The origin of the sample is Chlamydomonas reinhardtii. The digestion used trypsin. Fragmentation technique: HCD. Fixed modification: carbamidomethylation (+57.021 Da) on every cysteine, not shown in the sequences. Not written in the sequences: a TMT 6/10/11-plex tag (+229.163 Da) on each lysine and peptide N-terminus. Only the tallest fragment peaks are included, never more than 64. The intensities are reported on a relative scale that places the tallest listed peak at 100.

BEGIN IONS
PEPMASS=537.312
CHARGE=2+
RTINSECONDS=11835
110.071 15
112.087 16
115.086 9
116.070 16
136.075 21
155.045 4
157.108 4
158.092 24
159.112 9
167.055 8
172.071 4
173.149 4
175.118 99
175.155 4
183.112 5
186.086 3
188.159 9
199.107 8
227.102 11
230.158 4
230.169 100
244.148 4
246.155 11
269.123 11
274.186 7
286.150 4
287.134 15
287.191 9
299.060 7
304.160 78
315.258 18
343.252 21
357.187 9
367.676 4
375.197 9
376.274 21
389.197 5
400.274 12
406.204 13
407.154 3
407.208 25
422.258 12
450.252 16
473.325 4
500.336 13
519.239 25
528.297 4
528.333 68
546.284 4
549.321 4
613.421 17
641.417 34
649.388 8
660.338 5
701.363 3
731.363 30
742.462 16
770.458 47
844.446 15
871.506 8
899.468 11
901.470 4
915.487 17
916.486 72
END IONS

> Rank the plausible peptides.
LGQLEER, good, 95%

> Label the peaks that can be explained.
  112.087 R-NH3 immonium
  157.108 y1-H2O+
  158.092 y1-NH3+
  175.118 y1+
  186.086 internal GQ
  230.169 cleaved tag
  286.150 y2-H2O+
  287.134 y2-NH3+
  304.160 y2+
  315.258 a1+
  343.252 b1+
  400.274 b2+
  500.336 a3+
  528.333 b3+
  546.284 y4+
  613.421 a4+
  641.417 b4+
  731.363 y6+
  742.462 a5+
  770.458 b5+

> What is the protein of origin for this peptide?
Uncharacterized protein (CHLRE_03g161550v5, A8IFZ1), residues 116 to 122.

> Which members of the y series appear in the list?
y1, y2, y4 and y6.